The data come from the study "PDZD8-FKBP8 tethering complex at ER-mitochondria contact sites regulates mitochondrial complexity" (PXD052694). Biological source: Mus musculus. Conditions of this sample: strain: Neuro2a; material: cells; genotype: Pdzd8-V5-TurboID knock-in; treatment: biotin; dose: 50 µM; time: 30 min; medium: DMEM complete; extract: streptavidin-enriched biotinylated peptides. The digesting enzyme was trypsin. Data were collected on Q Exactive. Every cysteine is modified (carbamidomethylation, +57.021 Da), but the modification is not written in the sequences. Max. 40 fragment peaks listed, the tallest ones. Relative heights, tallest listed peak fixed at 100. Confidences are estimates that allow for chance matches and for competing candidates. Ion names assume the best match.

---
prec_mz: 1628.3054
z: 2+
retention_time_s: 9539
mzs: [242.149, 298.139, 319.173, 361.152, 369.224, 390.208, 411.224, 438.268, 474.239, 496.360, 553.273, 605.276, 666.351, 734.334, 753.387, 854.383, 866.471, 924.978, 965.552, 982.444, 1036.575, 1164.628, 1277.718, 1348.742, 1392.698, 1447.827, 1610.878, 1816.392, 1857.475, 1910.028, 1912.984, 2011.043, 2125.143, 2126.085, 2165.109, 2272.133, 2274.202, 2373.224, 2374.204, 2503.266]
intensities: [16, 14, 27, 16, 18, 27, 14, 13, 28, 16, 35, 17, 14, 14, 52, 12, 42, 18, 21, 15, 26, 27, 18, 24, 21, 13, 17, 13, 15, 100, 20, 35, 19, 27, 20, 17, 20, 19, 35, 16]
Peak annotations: 319.173 = y3, 390.208 = y4, 553.273 = y5, 666.351 = y6, 753.387 = y7, 866.471 = y8, 965.552 = y9, 1036.575 = y10, 1164.628 = y11, 1277.718 = y12, 1348.742 = y13, 1447.827 = y14, 1610.878 = y15, 1910.028 = y18, 2011.043 = y19, 2125.143 = y20, 242.149 = int(QI)
Match: M(+15.99)TQIM(+15.99)FEAFNTPAMYVAIQAVLSLYASGR
Match probability: 70%
Other candidates: MTQIM(+15.99)FEAFNTPAM(+15.99)YVAIQAVLSLYASGR 25%; MTQIMFEAFNTP(+15.99)AM(+15.99)YVAIQAVLSLYASGR 5%
Species: Mus musculus